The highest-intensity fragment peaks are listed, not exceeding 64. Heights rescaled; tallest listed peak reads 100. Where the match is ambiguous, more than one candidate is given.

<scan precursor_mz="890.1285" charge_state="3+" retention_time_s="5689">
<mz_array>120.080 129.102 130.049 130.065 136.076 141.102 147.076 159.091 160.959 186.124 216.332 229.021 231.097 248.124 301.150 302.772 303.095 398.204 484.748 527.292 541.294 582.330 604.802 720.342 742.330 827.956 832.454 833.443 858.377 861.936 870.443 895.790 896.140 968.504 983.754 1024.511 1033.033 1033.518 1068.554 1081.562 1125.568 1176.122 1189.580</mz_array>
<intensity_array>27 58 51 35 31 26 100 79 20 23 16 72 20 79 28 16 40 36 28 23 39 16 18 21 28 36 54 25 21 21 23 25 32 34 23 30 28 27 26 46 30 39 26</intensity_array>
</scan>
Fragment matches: [(147.076, "y_1 +Q"), (248.124, "y_2 +T"), (1189.580, "y_11"), (186.124, "b_1 +(+57.02)-K"), (968.504, "b_8"), (484.748, "b_8++"), (1081.562, "b_9 +I"), (541.294, "b_9++"), (1033.033, "b_18++"), (1068.554, "b_19++ +A"), (130.049, "y_1-NH3"), (231.097, "y_2-NH3"), (301.150, "y_3-H2O"), (870.443, "y_17-H2O++"), (1024.511, "b_18-NH3++"), (120.080, "Imm-F")]
Peptide: (+57.02)-KVIHDNFGIVEGLM(+15.99)TTVHAITATQ
Assignment confidence: very weak, 15%
Next best: KVIH(+57.02)DNFGIVEGLM(+15.99)TTVHAITATQ, very weak, 10%; KVIHD(+57.02)NFGIVEGLM(+15.99)TTVHAITATQ, very weak, 5%
Same sequence; the site is what is uncertain.

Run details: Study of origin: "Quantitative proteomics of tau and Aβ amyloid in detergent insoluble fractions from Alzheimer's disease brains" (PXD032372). The sample analysed here came from Homo sapiens. Peptides were generated by digestion with Lys-N. Recorded with HCD fragmentation (instrument: Orbitrap Eclipse).